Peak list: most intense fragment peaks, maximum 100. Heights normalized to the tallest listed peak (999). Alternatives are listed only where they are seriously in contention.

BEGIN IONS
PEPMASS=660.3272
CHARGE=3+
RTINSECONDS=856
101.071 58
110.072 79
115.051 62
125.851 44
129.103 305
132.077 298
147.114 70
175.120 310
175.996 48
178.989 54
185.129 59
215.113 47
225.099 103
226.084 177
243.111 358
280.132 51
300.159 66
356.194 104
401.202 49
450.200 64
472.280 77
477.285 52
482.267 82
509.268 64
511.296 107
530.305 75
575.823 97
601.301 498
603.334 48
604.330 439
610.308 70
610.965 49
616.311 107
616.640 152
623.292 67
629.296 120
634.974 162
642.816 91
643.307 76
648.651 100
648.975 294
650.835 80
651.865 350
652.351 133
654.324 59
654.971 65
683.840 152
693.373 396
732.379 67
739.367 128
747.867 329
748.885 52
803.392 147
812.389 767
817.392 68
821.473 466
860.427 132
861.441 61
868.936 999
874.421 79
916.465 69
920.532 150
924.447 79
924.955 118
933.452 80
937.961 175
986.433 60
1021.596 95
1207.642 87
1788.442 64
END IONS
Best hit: NQLEQFW(ox)REEHYKR, probable, 90%
Chemical formula: C88H127N27O26; Calculated monoisotopic mass: 1977.9446 Da; Matched intensity: 46%; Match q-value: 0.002; Stretches of unproven order: N1-Q2, R8-E9, H11-K13
Fragment matches:
  175.12 y1
  603.33 y4
  732.38 y5
  509.27 y7++
  610.31 y8++
  683.84 y9++
  747.87 y10++
  812.39 y11++
  868.94 y12++
  243.11 b2
  356.19 b3
  601.30 y8-H2O++
  739.37 y10-NH3++
  803.39 y11-H2O++
  860.43 y12-NH3++
  924.45 y13-NH3++
  225.10 b2-H2O
  226.08 b2-NH3
  215.11 a2
  654.32 precursor-H2O+++
  101.07 Imm-Q
  110.07 Imm-H
  924.96 y13-NH3++ isotope

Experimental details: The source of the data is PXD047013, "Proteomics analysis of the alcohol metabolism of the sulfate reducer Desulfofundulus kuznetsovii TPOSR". organism=Desulfofundulus sp. TPOSR. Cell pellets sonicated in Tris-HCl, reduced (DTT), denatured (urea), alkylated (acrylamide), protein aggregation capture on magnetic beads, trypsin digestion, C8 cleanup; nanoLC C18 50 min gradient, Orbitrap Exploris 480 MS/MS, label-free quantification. Experimental condition: strain: TPOSR (DSM 110707); genome: GCF_011393055.1; material: cells; treatment: lactate (20 mM) as electron donor; time: mid-exponential phase. Enzyme: trypsin. Acquisition: HCD on Orbitrap Exploris 480.